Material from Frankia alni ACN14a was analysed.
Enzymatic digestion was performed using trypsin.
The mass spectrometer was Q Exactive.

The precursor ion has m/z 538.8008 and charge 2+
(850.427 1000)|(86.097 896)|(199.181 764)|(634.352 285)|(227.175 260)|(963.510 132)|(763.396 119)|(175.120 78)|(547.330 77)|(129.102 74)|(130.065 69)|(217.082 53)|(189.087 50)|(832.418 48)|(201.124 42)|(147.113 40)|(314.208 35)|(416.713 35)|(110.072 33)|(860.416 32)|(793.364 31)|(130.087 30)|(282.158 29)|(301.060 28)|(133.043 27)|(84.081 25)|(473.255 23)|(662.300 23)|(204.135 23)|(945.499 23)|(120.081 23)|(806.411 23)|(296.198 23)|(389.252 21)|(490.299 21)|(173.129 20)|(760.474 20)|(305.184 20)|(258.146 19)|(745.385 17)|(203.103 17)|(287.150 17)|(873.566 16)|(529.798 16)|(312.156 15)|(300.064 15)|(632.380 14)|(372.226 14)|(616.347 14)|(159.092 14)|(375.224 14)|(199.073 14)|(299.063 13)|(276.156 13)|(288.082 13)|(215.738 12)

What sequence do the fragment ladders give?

The neutral mass calculated from the precursor m/z 538.8008 and charge 2+ is 1075.587 Da.

Beginning at water plus a proton (19.018), read the y ions from the C-terminus:
y1 175.120: +156.102 = R
y3 389.252: +214.132 = possibly L/I + T (order not shown)
y4 490.299: +101.047 = T
y6 634.352: +144.053 = possibly G + S (order not shown)
y7 763.396: +129.044 = E
y8 850.427: +87.031 = S
y9 963.510: +113.083 = L/I
From the last y ion to the intact peptide (MH+): 113.08 = L/I

In the b series, reading runs from the N-terminus and begins at a proton (1.007):
b2 227.175: +226.168 = a gap consistent with L/I + L/I
b3 314.208: +87.033 = S

Result: LLSE(144.053 Da)T(214.132 Da)R, incomplete where a mass is shown. Any L could be I.

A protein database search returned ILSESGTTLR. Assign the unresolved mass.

SG weighs 144.053, for the gap of 144.053.
TL weighs 214.132, for the gap of 214.132.
Its calculated mass is 1075.587 Da, and the precursor gives 1075.587.

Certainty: firm, 99%
Fragment matches:
y1: 175.120
y3: 389.252
y4: 490.299
y6: 634.352
y7: 763.396
y8: 850.427
y9: 963.510
b2: 227.175
b3: 314.208
y3-NH3: 372.226
y6-H2O: 616.347
y7-H2O: 745.385
y8-H2O: 832.418
y8-H2O²⁺: 416.713
y9-H2O: 945.499
y9-H2O²⁺: 473.255
b3-H2O: 296.198
a2: 199.181
precursor-H2O²⁺: 529.798
LS-CO internal: 173.129
SE-CO internal: 189.087
SE-H2O internal: 199.073
LS internal: 201.124
TT internal: 203.103
SE internal: 217.082
imm L/I: 86.097